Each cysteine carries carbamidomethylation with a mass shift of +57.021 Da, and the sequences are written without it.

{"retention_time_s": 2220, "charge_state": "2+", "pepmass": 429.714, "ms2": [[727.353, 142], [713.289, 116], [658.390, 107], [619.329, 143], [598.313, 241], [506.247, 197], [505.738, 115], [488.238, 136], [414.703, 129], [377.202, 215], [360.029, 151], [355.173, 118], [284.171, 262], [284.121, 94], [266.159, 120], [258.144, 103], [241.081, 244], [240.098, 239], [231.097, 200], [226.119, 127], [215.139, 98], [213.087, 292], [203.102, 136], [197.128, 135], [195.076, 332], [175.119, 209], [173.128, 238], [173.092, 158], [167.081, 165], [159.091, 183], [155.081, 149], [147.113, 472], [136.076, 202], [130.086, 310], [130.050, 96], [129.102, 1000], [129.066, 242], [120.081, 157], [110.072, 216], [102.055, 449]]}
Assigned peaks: 147.113 is y1, 377.202 is y3, 506.247 is y4, 619.329 is y5, 240.098 is b2, 129.102 is y1-H2O, 130.086 is y1-NH3, 258.144 is y2-H2O, 488.238 is y4-H2O, 102.055 is immonium E
Peptide call: [-17.0265]-QQLETEK
Estimated confidence: 0.99
Elemental formula: C36H59N9O15
Share of listed intensity explained: 39%
Bonds covered: 4 of 6
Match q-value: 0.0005
Protein: Ezrin (Ezr, P26040)
Protein positions: 321-327

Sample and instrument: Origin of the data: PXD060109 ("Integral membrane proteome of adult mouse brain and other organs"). The material is from Mus musculus. Sample conditions: genotype: wild type; material: kidney; extract: integral membrane fraction (carbonate-extracted); time: adult. The digest was prepared with trypsin.